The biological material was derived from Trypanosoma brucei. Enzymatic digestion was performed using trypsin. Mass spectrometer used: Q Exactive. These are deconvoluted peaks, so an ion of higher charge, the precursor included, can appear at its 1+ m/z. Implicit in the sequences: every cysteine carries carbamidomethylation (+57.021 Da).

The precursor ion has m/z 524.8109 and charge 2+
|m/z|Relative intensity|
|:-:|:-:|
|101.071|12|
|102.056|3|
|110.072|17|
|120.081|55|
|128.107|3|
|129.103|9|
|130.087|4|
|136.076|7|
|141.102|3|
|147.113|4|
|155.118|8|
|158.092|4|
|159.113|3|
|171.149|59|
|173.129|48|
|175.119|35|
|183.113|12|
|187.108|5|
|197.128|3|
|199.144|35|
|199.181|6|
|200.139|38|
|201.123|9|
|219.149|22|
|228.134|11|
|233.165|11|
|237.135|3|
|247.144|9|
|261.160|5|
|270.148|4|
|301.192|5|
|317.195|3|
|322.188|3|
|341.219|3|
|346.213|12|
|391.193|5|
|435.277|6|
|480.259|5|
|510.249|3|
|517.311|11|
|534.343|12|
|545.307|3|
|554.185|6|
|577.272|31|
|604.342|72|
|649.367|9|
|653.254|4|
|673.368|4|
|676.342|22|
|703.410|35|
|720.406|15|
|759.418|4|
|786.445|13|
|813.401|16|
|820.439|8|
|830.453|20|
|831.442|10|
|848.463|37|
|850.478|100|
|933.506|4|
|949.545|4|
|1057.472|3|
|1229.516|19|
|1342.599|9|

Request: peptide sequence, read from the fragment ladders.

The 2+ precursor at m/z 524.8109 corresponds to a neutral mass of 1047.607 Da.

From a start of water plus a proton (19.018), the y ions read from the C-terminal end:
y1 175.119: +156.101 = R
y3 317.195: +142.076 = tentatively A + A
y5 517.311: +200.116 = perhaps L/I + S, or T + V (order unknown)
y6 604.342: +87.031 = S
y7 703.410: +99.068 = V
y8 850.478: +147.068 = F
y9 949.545: +99.067 = V
From the last y ion to the whole peptide (MH+): 99.07 = V

The b-ion series, read from the N-terminus, with a start of 1.007 (one proton):
b2 199.144: +198.137 = tentatively V + V
b3 346.213: +147.069 = F

Sequence with mass gaps: VVFVS(200.116 Da)(142.076 Da)R.

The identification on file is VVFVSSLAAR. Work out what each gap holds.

SL accounts for the 200.116 gap (calc. 200.116).
AA accounts for the 142.076 gap (calc. 142.074).
The whole peptide comes to 1047.608 Da, against 1047.607 measured.

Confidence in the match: high
Fragment assignments:
  850.478 y8+
  604.342 y6+
  171.149 a2+
  120.081 imm(F)
  173.129 internal SL-CO
  199.144 b2+
  703.410 y7+
  175.119 y1+
  219.149 internal VF-CO
  346.213 b3+
  183.113 internal SL-H2O
  517.311 y5+
  247.144 internal VF
  201.123 internal SL
  187.108 internal VS
  949.545 y9+
  158.092 y1-NH3+
  159.113 internal VS-CO
  317.195 y3+